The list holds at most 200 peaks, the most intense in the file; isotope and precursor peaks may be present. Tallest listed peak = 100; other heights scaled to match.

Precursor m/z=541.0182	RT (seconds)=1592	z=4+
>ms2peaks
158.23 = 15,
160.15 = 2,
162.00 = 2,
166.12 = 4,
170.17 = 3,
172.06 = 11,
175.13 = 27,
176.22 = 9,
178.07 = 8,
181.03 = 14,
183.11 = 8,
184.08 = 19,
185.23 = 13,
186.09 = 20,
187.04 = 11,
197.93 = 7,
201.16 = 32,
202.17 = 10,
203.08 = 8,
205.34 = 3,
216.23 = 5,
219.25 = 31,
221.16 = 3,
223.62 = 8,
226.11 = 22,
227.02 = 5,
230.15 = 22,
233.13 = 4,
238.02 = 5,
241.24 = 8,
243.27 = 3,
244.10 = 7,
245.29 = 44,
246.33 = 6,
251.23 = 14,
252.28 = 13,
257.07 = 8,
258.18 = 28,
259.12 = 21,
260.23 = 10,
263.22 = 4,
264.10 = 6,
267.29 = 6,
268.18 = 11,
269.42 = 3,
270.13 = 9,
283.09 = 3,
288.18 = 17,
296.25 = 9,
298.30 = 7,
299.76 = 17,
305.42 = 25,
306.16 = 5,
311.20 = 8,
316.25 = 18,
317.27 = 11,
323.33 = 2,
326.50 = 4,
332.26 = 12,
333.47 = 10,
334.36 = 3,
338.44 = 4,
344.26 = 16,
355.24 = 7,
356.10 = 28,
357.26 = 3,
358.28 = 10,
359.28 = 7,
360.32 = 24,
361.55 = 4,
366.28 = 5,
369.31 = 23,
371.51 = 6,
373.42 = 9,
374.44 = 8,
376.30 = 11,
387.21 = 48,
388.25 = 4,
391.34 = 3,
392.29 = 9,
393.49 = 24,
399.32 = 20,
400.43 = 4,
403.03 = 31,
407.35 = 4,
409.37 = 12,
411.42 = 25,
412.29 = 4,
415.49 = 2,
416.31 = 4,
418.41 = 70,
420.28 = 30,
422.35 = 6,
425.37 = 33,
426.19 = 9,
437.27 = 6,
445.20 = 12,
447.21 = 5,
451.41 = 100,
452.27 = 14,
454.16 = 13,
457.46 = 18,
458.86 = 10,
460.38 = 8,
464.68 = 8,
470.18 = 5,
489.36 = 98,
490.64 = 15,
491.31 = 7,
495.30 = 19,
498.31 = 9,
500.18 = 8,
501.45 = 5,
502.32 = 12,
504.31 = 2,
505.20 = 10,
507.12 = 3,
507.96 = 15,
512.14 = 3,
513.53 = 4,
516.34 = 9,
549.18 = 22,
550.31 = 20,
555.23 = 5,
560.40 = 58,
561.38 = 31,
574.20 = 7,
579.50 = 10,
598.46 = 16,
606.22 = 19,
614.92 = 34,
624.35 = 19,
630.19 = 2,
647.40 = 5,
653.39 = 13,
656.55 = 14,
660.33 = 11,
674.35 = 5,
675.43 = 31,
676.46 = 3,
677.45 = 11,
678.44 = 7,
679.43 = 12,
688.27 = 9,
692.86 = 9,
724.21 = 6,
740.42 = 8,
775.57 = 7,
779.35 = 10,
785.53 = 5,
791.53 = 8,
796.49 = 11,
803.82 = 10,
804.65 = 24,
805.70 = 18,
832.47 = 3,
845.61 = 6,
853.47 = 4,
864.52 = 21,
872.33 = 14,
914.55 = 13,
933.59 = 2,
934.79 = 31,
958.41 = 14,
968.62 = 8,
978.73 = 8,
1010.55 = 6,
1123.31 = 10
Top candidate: [iTRAQ8plex]-LAADEEENADSNM[Oxidation]K[iTRAQ8plex]
Confidence: 0.99
Mods: an iTRAQ 8-plex tag on the N-terminus, oxidation on M13 and an iTRAQ 8-plex tag on K14
Molecular formula: C74[13C]14H145N23[15N]2O35S
Bond coverage: 9 of 13
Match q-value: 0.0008
Protein: Transferrin receptor protein 1 (Tfrc, Q99376)
Protein positions: 40-53
Fragment matches: 245.29: b2++, 418.41: b1, 451.41: y1, 452.27: y1 13C, 489.36: b2, 560.40: b3, 598.46: y2, 614.92: y8++, 624.35: b9++, 675.43: b4, 676.46: b4 13C, 679.43: y9++, 914.55: y5, 933.59: b6

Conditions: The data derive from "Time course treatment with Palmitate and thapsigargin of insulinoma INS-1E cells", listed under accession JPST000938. The analysed material came from Rattus rattus. The enzyme used for digestion was trypsin. These are CID spectra acquired on LTQ Orbitrap Velos. MS2 resolution: low (0.5 m/z tolerance).